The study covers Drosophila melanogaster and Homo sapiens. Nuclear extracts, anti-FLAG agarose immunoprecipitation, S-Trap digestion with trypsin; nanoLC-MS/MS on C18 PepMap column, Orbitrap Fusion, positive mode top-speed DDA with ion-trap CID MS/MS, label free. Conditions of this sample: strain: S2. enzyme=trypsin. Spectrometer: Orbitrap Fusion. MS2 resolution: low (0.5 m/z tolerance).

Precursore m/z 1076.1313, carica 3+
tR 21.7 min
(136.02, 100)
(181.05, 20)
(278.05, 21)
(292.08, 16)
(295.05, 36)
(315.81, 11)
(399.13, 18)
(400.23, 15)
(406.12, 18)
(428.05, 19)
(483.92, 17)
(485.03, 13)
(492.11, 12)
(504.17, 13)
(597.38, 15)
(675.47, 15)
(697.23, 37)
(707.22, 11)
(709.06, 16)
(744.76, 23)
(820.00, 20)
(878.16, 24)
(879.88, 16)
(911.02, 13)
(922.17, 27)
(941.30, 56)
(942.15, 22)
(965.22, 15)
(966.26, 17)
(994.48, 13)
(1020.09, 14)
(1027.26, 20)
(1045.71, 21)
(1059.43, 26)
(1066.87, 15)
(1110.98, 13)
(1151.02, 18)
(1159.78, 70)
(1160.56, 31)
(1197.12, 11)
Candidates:
#1 GGYQPSMGMPSQYSYQGNSQIMHGSSQYR | 90%
Theoretical neutral mass: 3225.3703 Da
Precursor mass error: +0.6 ppm
Bonds covered: 10 of 28
Source protein: Ataxin-2 homolog (Atx2, Q8SWR8)
Protein positions: 444-472
Organism: Drosophila melanogaster
Measured neutral mass: 3225.372 Da
Order not fixed by the main ion series: G1-Y3, P5-S6, M7-M9, S11-Y13, Y15-I21, G24-R29
Labelled peaks:
| m/z | ion |
|---|---|
| 697.23 | y6 |
| 965.22 | y8 |
| 878.16 | y15 2+ |
| 922.17 | y16 2+ |
| 1110.98 | y19 2+ |
| 1159.78 | y20 2+ |
| 879.88 | y23 3+ |
| 941.30 | y25 3+ |
| 278.05 | b3 |
| 406.12 | b4 |
| 1197.12 | b22 2+ |
| 994.48 | y17-H2O 2+ |
| 136.02 | imm. Y |